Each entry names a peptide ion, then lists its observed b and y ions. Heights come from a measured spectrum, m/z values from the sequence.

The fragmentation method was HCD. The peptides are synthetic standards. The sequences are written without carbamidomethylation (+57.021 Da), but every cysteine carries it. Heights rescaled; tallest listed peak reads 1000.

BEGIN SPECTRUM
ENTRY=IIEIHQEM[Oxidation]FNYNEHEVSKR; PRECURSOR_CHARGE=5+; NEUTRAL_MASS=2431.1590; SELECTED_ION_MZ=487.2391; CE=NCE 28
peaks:
[175.119 230] = y1
[227.175 361] = b2
[245.161 15] = y4²⁺
[252.477 10] = y6³⁺
[303.214 35] = y2
[309.682 9] = y5²⁺
[356.218 51] = b3
[378.212 328] = y6²⁺
[387.860 61] = y9³⁺
[390.246 185] = y3
[432.235 114] = b7²⁺
[442.733 161] = y7²⁺
[474.897 16] = y11³⁺
[489.314 240] = y4
[499.754 623] = y8²⁺
[505.752 192] = b8²⁺
[579.287 14] = b9²⁺
[581.286 1000] = y9²⁺
[618.357 336] = y5
[636.308 36] = b10²⁺
[638.307 532] = y10²⁺
[655.295 249] = y15³⁺
[692.990 202] = y16³⁺
[711.842 327] = y11²⁺
[717.840 70] = b11²⁺
[736.004 204] = y17³⁺
[753.356 16] = b18³⁺
[755.416 177] = y6
[849.881 33] = y13²⁺
[863.462 44] = b7
[884.458 69] = y7
[913.910 38] = y14²⁺
[998.501 51] = y8
[1010.498 69] = b8
END SPECTRUM

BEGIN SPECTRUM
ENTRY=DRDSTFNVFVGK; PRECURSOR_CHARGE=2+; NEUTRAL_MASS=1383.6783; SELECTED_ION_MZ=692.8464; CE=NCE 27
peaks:
[147.113 186] = y1
[204.134 1000] = y2
[272.135 49] = b2
[303.203 565] = y3
[387.162 66] = b3
[418.680 196] = b7²⁺
[450.271 406] = y4
[468.215 436] = b8²⁺
[474.194 18] = b4
[541.749 195] = b9²⁺
[549.340 57] = y5
[575.242 52] = b5
[591.283 45] = b10²⁺
[619.794 10] = b11²⁺
[635.333 803] = y11²⁺
[663.382 51] = y6
[722.310 106] = b6
[810.451 39] = y7
[836.353 438] = b7
[911.499 28] = y8
[935.422 896] = b8
[998.531 67] = y9
[1082.490 878] = b9
[1113.557 62] = y10
[1181.559 750] = b10
[1238.580 250] = b11
END SPECTRUM

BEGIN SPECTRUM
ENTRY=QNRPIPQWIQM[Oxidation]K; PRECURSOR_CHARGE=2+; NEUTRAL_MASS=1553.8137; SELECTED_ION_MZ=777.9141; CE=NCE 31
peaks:
[147.113 331] = y1
[294.148 471] = y2
[399.210 231] = b3
[422.207 245] = y3
[510.772 423] = b8²⁺
[535.291 193] = y4
[567.314 157] = b9²⁺
[609.347 1000] = b5
[631.344 139] = b10²⁺
[704.861 251] = b11²⁺
[834.458 514] = b7
[946.482 318] = y7
[1020.537 511] = b8
[1133.621 851] = b9
[1261.680 630] = b10
END SPECTRUM